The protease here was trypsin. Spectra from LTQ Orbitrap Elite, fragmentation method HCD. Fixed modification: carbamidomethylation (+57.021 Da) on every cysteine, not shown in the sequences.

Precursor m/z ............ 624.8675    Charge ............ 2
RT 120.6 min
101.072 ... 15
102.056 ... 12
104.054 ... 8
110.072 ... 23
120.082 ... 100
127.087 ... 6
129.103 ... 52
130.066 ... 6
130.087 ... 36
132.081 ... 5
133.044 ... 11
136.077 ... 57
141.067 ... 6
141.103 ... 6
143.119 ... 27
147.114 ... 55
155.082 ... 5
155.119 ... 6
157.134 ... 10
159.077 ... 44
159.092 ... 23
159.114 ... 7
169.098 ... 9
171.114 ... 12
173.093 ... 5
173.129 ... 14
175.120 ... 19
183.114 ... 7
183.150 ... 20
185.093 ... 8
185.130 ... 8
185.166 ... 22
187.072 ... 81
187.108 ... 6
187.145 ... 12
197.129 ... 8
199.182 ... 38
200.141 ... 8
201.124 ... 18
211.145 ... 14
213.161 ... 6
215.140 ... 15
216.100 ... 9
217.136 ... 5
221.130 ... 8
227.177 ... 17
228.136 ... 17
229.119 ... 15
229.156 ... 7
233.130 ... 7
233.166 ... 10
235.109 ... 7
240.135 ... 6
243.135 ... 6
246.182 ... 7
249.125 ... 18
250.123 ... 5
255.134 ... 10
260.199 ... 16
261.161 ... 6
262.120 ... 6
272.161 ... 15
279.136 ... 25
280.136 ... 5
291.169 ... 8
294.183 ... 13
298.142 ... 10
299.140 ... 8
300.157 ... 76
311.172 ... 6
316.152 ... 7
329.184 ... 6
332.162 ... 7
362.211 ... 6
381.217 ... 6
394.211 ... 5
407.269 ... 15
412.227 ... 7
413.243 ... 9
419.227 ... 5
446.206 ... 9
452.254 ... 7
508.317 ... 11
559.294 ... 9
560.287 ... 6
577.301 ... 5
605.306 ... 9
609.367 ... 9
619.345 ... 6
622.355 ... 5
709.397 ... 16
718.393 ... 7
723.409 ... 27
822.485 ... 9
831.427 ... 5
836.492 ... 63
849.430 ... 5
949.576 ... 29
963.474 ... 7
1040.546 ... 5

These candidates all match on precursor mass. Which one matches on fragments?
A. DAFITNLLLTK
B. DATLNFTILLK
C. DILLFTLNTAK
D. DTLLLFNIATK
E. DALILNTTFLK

Answer: E
In terms of matched b and y ions, the counts are 2 for A, 3 for B, 2 for C, 1 for D and 12 for E.

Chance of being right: 0.99
Explained peaks: 120.082: imm(F), 187.072: b2, 300.157: b3, 836.492: y7, 147.114: y1, 129.103: y1-H2O, 159.077: a2, 130.087: y1-NH3, 949.576: y8, 723.409: y6, 260.199: y2, 272.161: a3, 407.269: y3, 508.317: y4, 413.243: b4, 609.367: y5, 362.211: y6 2+, 329.184: LNT internal, 311.172: LNT-H2O internal, 622.355: b6-H2O